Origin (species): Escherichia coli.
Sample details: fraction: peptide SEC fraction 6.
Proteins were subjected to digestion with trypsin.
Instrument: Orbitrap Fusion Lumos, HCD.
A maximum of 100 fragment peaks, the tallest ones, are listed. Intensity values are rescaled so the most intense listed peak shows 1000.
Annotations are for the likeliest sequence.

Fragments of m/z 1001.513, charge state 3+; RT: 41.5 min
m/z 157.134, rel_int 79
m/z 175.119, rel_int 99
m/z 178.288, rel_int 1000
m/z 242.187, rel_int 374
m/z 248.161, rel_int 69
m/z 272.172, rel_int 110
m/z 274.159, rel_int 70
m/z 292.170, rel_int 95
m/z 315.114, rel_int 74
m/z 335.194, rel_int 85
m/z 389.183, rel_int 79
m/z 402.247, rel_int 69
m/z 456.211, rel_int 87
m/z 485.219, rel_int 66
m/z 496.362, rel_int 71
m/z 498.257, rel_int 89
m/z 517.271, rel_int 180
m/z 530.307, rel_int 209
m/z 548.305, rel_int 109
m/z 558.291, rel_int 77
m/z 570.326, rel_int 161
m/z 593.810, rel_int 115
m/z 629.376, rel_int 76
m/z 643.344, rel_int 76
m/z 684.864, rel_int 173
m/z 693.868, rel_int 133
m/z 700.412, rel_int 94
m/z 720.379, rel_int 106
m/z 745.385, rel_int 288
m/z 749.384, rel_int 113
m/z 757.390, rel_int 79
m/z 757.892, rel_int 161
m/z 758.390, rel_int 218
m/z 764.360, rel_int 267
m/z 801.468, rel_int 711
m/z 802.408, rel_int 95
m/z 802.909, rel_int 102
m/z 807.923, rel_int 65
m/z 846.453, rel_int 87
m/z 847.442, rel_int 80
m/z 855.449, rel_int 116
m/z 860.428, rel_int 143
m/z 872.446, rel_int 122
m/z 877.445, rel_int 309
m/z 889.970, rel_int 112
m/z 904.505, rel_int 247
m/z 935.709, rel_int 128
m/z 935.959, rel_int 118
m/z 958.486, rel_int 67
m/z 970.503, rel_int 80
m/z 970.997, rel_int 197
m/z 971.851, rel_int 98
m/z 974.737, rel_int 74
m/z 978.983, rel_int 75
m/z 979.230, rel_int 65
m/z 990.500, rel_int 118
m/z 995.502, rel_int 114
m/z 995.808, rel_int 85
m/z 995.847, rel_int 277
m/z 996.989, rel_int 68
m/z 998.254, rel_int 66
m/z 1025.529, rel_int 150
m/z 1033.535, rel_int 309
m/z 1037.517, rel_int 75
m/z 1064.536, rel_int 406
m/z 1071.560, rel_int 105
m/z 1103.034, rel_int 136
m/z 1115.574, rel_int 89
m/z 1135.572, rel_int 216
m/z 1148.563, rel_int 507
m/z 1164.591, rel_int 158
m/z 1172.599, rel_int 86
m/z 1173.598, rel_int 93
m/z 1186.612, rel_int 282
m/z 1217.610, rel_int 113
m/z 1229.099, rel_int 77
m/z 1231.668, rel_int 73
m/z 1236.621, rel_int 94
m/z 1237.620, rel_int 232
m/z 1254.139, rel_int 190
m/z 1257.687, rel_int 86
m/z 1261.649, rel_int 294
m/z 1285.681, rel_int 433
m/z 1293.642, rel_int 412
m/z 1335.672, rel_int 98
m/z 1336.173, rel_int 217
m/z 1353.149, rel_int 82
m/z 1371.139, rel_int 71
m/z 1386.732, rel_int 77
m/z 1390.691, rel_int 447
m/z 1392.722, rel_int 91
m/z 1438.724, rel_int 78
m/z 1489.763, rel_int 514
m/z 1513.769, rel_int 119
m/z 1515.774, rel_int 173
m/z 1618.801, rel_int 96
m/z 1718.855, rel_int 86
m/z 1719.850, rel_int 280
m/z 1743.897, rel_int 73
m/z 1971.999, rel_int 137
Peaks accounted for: 175.119 = y1, 402.247 = y3, 530.307 = y4, 629.376 = y5, 700.412 = y6, 904.505 = y8, 1064.536 = y9, 1135.572 = y10, 1236.621 = y11, 1293.642 = y12, 1392.722 = y13, 1489.763 = y14, 745.385 = y14^2, 802.408 = y15^2, 570.326 = b5, 1025.529 = b10, 1172.599 = b11, 1285.681 = b12, 643.344 = b12^2, 1513.769 = b14, 757.390 = b14^2, 855.449 = b16^2, 1257.687 = a12, 995.502 = precursor-18^3, 995.847 = precursor-17^3, 456.211 = int. PASAE, 802.909 = y15^2 iso1, 1173.598 = b11 iso1
Interpretation: KQAELPASAEFINNPVGTAC[+57.0215]GFAVQLNR
Match confidence: almost certain
PTMs: carbamidomethylation on C20; Molecular formula: C131H208N38O41S; Bond coverage: 17 of 27; Protein: NMN amidohydrolase-like protein YfaY (yfaY, P77808); Location: 117-144; Taxon: Escherichia coli; Neutral mass: 3001.517 Da; Order taken from the database: K1-L5, P6-E10, G21-F22, L26-N27
Further peaks fit a co-eluting peptide: RILLSSMPGC[+57.0215]AVTEVEIDGVLHEYSTK (3+, m/z 1002.18): 248.161 = y2, 335.194 = y3, 496.362 = b4, 498.257 = y4, 764.360 = y6, 801.468 = b7, 877.445 = y7, 1033.535 = y9, 1115.574 = b10, 1148.563 = y10, 1186.612 = b11, 1261.649 = y11, 1386.732 = b13, 1390.691 = y12, 1515.774 = b14, 1618.801 = y14, 1719.850 = y15, 1971.999 = b18